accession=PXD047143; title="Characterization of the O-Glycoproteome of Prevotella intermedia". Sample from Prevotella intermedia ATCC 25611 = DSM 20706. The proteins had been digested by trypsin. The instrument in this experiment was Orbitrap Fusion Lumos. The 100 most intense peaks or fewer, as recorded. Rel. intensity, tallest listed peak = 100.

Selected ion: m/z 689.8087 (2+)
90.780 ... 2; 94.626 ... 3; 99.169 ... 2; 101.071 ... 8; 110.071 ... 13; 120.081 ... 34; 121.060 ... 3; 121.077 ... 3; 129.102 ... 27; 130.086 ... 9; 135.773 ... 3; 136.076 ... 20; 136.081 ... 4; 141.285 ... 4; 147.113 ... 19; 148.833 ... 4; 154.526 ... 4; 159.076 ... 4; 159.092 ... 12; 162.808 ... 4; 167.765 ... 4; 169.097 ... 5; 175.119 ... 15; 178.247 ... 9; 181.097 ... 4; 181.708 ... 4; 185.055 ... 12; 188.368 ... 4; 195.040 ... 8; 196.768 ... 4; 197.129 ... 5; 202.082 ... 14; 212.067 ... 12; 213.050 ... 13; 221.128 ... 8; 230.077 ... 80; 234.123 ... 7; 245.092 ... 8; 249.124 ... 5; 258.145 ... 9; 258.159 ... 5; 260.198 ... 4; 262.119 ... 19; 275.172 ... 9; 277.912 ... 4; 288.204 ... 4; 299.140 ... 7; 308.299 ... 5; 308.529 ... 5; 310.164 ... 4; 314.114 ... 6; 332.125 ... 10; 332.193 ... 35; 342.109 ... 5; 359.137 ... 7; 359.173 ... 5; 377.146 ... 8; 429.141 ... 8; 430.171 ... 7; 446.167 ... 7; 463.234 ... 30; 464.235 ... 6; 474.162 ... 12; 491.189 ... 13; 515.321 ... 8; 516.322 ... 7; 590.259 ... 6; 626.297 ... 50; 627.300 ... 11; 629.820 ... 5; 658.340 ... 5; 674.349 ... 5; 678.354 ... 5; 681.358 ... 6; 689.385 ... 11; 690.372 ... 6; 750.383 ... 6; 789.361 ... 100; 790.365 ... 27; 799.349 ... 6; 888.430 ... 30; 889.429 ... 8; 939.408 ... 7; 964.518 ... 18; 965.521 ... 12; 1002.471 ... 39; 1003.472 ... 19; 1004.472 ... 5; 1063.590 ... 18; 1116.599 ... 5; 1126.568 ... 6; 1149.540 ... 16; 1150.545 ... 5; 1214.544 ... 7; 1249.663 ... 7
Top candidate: DNFNVYYMGQK
How sure: confident, 99%
Precursor error: +0.4 ppm
Matched intensity: 64%
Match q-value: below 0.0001
Peak identities: Imm-Q at 101.071, Imm-F at 120.081, y1-18 at 129.102, y1-17 at 130.086, Imm-Y at 136.076, y1 at 147.113, a2 at 202.082, b2-18 at 212.067, b2-17 at 213.050, b2 at 230.077, int NF-28 at 234.123, y2-17 at 258.145, int NF at 262.119, y2 at 275.172, y3 at 332.193, b3-18 at 359.137, b3 at 377.146, y4 at 463.234, y4 M+1 at 464.235, b4-17 at 474.162, b4 at 491.189, b5 at 590.259, y5 at 626.297, y5 M+1 at 627.300, y6 at 789.361, y6 M+1 at 790.365, y7 at 888.430, y7 M+1 at 889.429, y8 at 1002.471, y8 M+1 at 1003.472, y8 M+2 at 1004.472, y9 at 1149.540, y9 M+1 at 1150.545